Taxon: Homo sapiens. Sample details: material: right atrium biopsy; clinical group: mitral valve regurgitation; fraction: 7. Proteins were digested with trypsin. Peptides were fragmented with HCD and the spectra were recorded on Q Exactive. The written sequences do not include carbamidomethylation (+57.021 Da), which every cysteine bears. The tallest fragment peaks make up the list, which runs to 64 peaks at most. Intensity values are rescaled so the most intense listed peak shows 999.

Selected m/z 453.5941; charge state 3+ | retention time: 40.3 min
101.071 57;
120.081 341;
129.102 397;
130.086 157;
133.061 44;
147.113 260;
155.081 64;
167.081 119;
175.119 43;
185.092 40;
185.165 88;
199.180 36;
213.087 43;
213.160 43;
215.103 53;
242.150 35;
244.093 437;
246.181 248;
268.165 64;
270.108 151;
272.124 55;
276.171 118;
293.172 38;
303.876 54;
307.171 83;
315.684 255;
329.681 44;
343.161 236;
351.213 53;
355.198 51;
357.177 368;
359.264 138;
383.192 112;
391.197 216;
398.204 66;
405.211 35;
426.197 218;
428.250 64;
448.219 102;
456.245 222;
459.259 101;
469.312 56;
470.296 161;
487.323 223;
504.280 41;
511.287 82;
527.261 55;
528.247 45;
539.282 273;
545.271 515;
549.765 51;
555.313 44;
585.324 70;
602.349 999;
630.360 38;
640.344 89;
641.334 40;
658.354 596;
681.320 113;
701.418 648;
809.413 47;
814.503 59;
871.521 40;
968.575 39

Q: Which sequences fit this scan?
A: FKDPGLVDQLVK (confidence 0.99)

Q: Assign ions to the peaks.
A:
101.071	Imm-Q
120.081	Imm-F
129.102	y1-H2O
130.086	y1-NH3
147.113	y1
155.081	int. PG
185.092	int. DP-CO
185.165	int. LV-CO
213.087	int. DP
213.160	int. LV
215.103	int. VD
242.150	int. QL
244.093	int. DQ
246.181	y2
268.165	int. PGL
270.108	int. DPG
276.171	b2
329.681	b6^2+
343.161	int. VDQ
351.213	y6^2+
357.177	int. DQL
359.264	y3
383.192	int. DPGL
391.197	b3
398.204	int. KDPG
456.245	int. LVDQ
469.312	y4-H2O
470.296	y4-NH3
487.323	y4
527.261	b5-H2O
528.247	b5-NH3
545.271	b5
585.324	y5-NH3
602.349	y5
630.360	a6
640.344	b6-H2O
641.334	b6-NH3
658.354	b6
701.418	y6
814.503	y7
871.521	y8
968.575	y9

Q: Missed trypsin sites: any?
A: 1 missed: after K2.